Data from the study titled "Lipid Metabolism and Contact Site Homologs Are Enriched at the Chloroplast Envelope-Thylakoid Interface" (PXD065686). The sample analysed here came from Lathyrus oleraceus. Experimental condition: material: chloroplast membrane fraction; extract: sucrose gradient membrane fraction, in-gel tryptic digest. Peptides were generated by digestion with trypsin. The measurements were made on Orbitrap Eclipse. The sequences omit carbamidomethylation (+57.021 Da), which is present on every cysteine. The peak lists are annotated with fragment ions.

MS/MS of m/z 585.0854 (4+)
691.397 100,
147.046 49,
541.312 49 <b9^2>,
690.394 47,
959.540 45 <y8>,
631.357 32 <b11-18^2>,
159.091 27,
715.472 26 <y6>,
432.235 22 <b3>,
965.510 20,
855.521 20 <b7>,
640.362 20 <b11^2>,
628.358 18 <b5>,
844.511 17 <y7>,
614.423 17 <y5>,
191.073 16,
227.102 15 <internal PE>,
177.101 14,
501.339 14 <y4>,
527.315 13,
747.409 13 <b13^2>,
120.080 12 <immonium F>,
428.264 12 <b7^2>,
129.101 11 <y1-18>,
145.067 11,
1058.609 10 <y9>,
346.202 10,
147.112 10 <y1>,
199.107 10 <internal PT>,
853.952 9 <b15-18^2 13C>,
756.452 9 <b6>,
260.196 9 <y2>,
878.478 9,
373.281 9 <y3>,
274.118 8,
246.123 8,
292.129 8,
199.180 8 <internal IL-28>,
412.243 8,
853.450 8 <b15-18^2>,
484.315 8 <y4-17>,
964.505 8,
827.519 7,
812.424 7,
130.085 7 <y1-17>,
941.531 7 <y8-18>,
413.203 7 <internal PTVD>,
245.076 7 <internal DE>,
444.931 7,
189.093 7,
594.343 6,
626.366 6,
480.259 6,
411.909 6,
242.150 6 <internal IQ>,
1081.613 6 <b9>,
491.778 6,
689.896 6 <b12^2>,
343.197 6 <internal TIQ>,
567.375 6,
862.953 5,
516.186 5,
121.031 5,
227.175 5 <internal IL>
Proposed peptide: RFQPVKVPEPTVDETIQILK 99%
Calculated monoisotopic mass: 2336.3104 Da
Share of listed intensity explained: 53%
Cleavages seen: 14 of 19
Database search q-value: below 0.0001
Measured neutral mass: 2336.312 Da
Order not fixed by the main ion series: R1-Q3, P4-V5, P8-E9, P10-T11